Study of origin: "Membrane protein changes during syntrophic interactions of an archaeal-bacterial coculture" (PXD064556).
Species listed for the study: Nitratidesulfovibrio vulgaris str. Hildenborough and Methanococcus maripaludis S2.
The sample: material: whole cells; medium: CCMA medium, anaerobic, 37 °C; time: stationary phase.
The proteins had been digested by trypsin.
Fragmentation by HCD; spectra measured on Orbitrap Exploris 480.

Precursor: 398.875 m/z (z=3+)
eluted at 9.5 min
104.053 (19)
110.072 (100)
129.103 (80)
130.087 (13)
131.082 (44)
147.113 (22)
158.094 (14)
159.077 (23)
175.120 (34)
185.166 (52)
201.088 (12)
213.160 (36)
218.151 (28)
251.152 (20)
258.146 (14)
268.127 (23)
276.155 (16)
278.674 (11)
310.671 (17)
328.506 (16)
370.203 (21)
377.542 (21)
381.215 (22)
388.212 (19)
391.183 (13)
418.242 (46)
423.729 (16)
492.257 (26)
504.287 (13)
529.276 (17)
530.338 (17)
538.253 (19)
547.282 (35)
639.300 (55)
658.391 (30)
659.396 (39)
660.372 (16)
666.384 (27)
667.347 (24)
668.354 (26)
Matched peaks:
175.120	y1 +R
418.242	y4 +SVG
547.282	y5 +E
660.372	y6 +L
529.276	y9++ +LHM[+15.9949]
251.152	b2 +HL
388.212	b3 +H
268.127	b4++ +M[+15.9949]
158.094	y1-NH3
370.203	b3-H2O
377.542	precursor-CH4SO+++
104.053	imm M
110.072	imm H
What it could be:
* HLHM[+15.9949]LESVGR [very strong, 99%]
Modifications: oxidation on M4
Elemental formula: C50H83N17O15S
Calculated mass: 1193.5975 Da
Explained intensity: 35%
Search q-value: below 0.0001
Observed mass: 1193.603 Da